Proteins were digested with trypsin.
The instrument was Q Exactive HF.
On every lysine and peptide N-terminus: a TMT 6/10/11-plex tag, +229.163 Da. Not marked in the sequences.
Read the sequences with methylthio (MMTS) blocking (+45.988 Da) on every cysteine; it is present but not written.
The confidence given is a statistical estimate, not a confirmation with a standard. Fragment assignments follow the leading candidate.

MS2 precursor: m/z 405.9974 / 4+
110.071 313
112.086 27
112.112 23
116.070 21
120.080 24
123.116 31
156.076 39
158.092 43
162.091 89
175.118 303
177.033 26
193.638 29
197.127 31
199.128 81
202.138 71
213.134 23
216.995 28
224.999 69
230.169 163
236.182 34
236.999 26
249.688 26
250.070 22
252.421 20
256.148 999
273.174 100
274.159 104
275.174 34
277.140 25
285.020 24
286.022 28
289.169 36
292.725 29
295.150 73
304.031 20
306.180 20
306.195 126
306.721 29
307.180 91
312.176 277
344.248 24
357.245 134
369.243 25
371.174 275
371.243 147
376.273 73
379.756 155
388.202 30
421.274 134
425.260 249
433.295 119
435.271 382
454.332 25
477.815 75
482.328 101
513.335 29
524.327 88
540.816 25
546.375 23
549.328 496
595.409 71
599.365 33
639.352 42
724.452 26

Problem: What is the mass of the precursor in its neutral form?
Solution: It comes to 1619.960 Da, via (m/z − 1.00728) × 4.

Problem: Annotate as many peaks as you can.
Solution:
| m/z | ion |
|---|---|
| 175.118 | y1 |
| 312.176 | y2 |
| 425.260 | y3 |
| 213.134 | y3^2 |
| 524.327 | y4 |
| 639.352 | y5 |
| 193.638 | b1^2 |
| 306.721 | b3^2 |
| 371.243 | b4^2 |
| 435.271 | b5^2 |
| 549.328 | b7^2 |
| 158.092 | y1-NH3 |
| 295.150 | y2-NH3 |
| 482.328 | b2-NH3 |
| 595.409 | b3-NH3 |
| 724.452 | b4-NH3 |
| 540.816 | b7-NH3^2 |
| 110.071 | imm(H) |
| 112.086 | imm(R-NH3) |
| 230.169 | tag ion |

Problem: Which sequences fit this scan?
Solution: RILEQIDVIHR
Conf.: 0.99

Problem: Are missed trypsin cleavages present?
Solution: The enzyme failed to cut after R1, giving a count of 1.

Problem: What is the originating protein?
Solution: Dipeptidase 1 (Dpep1, P31430, Rattus norvegicus), residues 97 to 107.